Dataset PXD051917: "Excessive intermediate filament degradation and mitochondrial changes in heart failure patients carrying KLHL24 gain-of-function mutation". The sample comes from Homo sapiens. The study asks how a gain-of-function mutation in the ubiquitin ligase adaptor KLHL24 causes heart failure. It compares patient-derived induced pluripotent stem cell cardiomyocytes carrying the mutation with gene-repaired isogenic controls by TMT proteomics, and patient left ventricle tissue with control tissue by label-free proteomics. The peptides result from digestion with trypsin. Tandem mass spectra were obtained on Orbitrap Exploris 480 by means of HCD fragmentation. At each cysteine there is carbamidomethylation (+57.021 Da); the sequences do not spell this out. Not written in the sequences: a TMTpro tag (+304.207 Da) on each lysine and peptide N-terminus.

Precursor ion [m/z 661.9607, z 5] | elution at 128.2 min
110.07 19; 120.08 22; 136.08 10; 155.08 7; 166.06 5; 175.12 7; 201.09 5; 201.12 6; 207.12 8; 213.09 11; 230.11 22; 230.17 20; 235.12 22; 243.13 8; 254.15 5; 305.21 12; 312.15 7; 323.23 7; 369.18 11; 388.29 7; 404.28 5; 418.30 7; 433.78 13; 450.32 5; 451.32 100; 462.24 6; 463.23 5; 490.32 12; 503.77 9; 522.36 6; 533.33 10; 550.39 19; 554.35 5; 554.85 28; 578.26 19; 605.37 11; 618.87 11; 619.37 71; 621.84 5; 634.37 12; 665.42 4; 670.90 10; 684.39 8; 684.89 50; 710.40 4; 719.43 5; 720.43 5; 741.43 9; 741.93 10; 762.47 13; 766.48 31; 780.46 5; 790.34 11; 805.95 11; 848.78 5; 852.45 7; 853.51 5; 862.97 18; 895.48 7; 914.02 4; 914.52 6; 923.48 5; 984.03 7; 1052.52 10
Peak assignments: 451.32 is y1 | 550.39 is y2 | 665.42 is y3 | 762.47 is y4 | 621.84 is y8++ | 433.78 is b2++ | 490.32 is b3++ | 554.85 is b4++ | 619.37 is b5++ | 684.89 is b6++ | 741.43 is b7++ | 805.95 is b8++ | 862.97 is b9++ | 984.03 is b11++ | 848.78 is b16+++ | 207.12 is PH-CO internal | 213.09 is DP internal | 235.12 is PH internal | 243.13 is EL internal | 312.15 is PDV internal | 463.23 is PHID internal | 578.26 is PHIDD internal | 110.07 is immonium H | 305.21 is intact tag | 741.93 is b7++ M+1
Peptide: KELEEMIENLEPHIDDPDVK
Est. probability: 0.99
Calculated mass: 3304.7682 Da | Mass error: -0.3 ppm | Matched intensity: 59% | Bonds covered: 14 of 19 | Organism: Homo sapiens | Order not shown by the fragments: K1-E2, L10-E11, H13-D16